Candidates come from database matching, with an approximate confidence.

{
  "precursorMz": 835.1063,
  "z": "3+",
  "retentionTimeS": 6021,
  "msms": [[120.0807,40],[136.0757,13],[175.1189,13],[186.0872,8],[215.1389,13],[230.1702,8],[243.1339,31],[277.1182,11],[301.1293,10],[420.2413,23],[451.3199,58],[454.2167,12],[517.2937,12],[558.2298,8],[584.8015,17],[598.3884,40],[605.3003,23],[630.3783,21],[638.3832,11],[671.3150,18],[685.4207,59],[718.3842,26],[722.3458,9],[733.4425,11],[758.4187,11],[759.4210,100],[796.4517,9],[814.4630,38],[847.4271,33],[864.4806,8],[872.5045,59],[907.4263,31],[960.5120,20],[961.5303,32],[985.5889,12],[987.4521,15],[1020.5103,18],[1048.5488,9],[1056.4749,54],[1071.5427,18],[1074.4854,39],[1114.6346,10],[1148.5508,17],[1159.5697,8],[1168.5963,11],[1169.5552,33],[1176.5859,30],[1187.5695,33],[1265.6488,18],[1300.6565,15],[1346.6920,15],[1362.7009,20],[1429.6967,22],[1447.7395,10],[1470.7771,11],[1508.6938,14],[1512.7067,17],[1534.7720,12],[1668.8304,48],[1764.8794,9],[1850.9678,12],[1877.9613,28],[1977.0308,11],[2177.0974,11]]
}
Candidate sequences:
1. YHEQLSTQSLIELFESFK[TMTpro] [very high, 99%]
Modified residues: a TMTpro tag on K18
Calculated mass: 2502.2967 Da
Mass error: +0.1 ppm
Share of listed intensity explained: 39%
Bonds covered: 13 of 17
From protein: Clathrin heavy chain 1 (Cltc, P11442)
Residues: 689-706
Protein's organism: Rattus norvegicus
Order not shown by the fragments: Y1-H2, E3-Q4, S6-Q8
Ion assignments:
ion	m/z
Imm-F	120.08
Imm-Y	136.08
b2	301.13
y1	451.32
b4	558.23
y2	598.39
b5	671.32
y3	685.42
y4-H2O	796.45
y4	814.46
y12-H2O++	864.48
y5	961.53
b8	987.45
b9-H2O	1056.47
b9	1074.49
a10	1159.57
b10-H2O	1169.56
b10	1187.57
b11	1300.66
b12	1429.70

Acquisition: In terms of species, the sample is from Rattus norvegicus. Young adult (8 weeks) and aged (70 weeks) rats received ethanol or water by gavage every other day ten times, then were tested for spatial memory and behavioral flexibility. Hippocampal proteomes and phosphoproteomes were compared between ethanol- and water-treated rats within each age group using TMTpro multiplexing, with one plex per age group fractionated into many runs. Sample details: material: hippocampus; time: young adult (8 weeks old at start); tmt mix: ethanol gavage and water gavage rats; fraction: 14. Cleavage enzyme: trypsin. For these measurements the instrument was Q Exactive HF.